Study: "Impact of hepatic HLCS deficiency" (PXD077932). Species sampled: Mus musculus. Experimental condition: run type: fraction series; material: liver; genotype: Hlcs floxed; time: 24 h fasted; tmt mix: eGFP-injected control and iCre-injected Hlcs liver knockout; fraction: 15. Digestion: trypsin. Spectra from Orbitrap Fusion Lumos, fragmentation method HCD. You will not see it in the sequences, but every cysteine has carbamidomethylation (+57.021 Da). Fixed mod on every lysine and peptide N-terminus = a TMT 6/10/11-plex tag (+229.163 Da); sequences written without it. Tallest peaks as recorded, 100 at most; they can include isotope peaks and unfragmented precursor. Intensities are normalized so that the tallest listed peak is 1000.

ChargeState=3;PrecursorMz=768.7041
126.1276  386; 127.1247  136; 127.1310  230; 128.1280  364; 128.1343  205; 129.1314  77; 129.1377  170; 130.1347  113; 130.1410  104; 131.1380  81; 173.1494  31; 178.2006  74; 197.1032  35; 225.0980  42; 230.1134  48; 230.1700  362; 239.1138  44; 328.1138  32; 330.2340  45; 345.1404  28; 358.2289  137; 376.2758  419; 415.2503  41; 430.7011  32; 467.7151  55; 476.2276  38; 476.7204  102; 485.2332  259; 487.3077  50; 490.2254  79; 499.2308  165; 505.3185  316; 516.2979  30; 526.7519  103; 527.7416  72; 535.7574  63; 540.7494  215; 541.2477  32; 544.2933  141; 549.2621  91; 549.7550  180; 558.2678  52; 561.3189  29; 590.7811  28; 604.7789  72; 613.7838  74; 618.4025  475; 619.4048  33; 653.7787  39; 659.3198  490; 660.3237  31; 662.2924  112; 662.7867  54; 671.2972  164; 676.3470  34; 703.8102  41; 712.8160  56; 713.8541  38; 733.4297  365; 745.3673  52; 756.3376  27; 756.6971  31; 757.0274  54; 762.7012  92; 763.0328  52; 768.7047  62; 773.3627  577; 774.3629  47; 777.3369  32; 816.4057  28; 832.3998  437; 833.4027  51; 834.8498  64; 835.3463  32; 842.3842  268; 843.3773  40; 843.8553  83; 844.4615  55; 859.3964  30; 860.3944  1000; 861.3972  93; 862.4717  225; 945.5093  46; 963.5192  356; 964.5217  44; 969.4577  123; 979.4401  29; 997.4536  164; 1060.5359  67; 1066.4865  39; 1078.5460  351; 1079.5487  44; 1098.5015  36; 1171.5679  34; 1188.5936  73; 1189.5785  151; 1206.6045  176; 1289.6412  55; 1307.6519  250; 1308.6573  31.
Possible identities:
* QGEDNSHTQDTEDLEK (secure)
Mods: only the fixed ones
Formula: C88[13C]8H152N24[15N]2O39
Mass error: -0.6 ppm
Matched intensity: 88%
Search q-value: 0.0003
Protein match: Protein LYRIC (Mtdh, Q80WJ7)
Precursor neutral mass: 2303.090 Da
Stretches of unproven order: none
What each peak is:
* 126.1276 = reporter
* 127.1247 = reporter
* 127.1310 = reporter
* 128.1280 = reporter
* 128.1343 = reporter
* 129.1314 = reporter
* 129.1377 = reporter
* 130.1347 = reporter
* 130.1410 = reporter
* 131.1380 = reporter
* 197.1032 = SH-CO internal
* 225.0980 = SH internal
* 230.1134 = TQ internal
* 230.1700 = tag ion
* 239.1138 = HT internal
* 330.2340 = a1
* 345.1404 = TQD internal
* 358.2289 = b1
* 376.2758 = y1
* 415.2503 = b2
* 487.3077 = y2-H2O
* 490.2254 = b7-H2O²⁺
* 499.2308 = b7²⁺
* 505.3185 = y2
* 516.2979 = a3
* 540.7494 = b8-H2O²⁺
* 541.2477 = b8-H2O²⁺ isotope
* 544.2933 = b3
* 549.7550 = b8²⁺
* 604.7789 = b9-H2O²⁺
* 613.7838 = b9²⁺
* 618.4025 = y3
* 619.4048 = y3 isotope
* 659.3198 = b4
* 660.3237 = b4 isotope
* 662.2924 = b10-H2O²⁺
* 671.2972 = b10²⁺
* 712.8160 = b11-H2O²⁺
* 713.8541 = y10-H2O²⁺
* 733.4297 = y4
* 745.3673 = a5
* 756.3376 = b5-NH3
* 762.7012 = parent-H2O³⁺
* 763.0328 = parent-H2O³⁺ isotope
* 768.7047 = parent³⁺
* 773.3627 = b5
* 774.3629 = b5 isotope
* 777.3369 = b12-H2O²⁺
* 832.3998 = a6
* 833.4027 = a6 isotope
* 834.8498 = b13-H2O²⁺
* 835.3463 = b13-H2O²⁺ isotope
* 842.3842 = b6-H2O
* 843.8553 = b13²⁺
* 844.4615 = y5-H2O
* 860.3944 = b6
* 861.3972 = b6 isotope
* 862.4717 = y5
* 945.5093 = y6-H2O
* 963.5192 = y6
* 964.5217 = y6 isotope
* 969.4577 = a7
* 979.4401 = b7-H2O
* 997.4536 = b7
* 1060.5359 = y7-H2O
* 1078.5460 = y7
* 1079.5487 = y7 isotope
* 1098.5015 = b8
* 1188.5936 = y8-H2O
* 1189.5785 = y8-NH3
* 1206.6045 = y8
* 1289.6412 = y9-H2O
* 1307.6519 = y9
* 1308.6573 = y9 isotope